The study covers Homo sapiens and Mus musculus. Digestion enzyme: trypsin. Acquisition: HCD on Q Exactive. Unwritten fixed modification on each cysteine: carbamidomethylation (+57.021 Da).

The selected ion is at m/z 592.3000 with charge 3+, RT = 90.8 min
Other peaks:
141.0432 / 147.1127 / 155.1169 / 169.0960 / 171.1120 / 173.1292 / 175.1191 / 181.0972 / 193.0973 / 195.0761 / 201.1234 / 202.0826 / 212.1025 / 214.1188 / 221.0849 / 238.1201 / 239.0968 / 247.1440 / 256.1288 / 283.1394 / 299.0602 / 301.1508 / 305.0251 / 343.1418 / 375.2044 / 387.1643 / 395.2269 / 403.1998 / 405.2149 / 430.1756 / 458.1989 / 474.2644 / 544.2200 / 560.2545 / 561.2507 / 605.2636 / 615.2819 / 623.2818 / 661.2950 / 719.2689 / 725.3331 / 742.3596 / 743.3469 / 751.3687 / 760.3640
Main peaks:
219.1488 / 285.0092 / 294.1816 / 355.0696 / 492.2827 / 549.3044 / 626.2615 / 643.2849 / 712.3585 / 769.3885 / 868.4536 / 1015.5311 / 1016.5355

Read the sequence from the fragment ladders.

Precursor m/z 592.3000, charge 3+, neutral mass 1773.878 Da.

From a start of water plus a proton (19.018), the y ions read from the C-terminal end:
y1 147.1127: +128.0949 = K
y2 294.1816: +147.0689 = F
y3 395.2269: +101.0453 = T
y4 492.2827: +97.0558 = P
y5 549.3044: +57.0217 = G
y6 712.3585: +163.0541 = Y
y7 769.3885: +57.0300 = G
y8 868.4536: +99.0651 = V
y9 1015.5311: +147.0775 = F
Between the last y ion and the whole peptide (MH+): 759.35 = residues not identified by this step

b ladder (N-terminus first), start = proton (1.007):
b2 214.1188: +213.1115 = possibly G + R, or N + V
b3 301.1508: +87.0320 = S
b5 560.2545: +259.1037 = possibly C(+57.02) + V, or M + Q
b6 661.2950: +101.0405 = T
b7 760.3640: +99.0690 = V

Together the steps give [213.1115 Da]S[259.1037 Da]TVFVGYGPTFK, with each open stretch written as its mass.

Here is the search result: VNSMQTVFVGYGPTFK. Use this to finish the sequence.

Gap 213.1115 -> VN (213.111)
Gap 259.1037 -> MQ (259.099)
Calculated mass 1773.876 Da; observed 1773.878 Da.

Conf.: 99%
Interpreted peaks:
- y1, 147.1127
- internal TV-CO, 173.1292
- internal TV, 201.1234
- internal NS, 202.0826
- b2, 214.1188
- internal VF-CO, 219.1488
- internal GPT-H2O, 238.1201
- internal VF, 247.1440
- internal GPT, 256.1288
- b3-H2O, 283.1394
- y2, 294.1816
- b3, 301.1508
- y3, 395.2269
- internal GPTF, 403.1998
- y4-H2O, 474.2644
- y4, 492.2827
- y5, 549.3044
- b5, 560.2545
- b6-H2O, 643.2849
- b6, 661.2950
- y6, 712.3585
- b7-H2O, 742.3596
- b7-NH3, 743.3469
- y7-H2O, 751.3687
- b7, 760.3640
- y7, 769.3885
- y8, 868.4536
- y9, 1015.5311
- y9+i, 1016.5355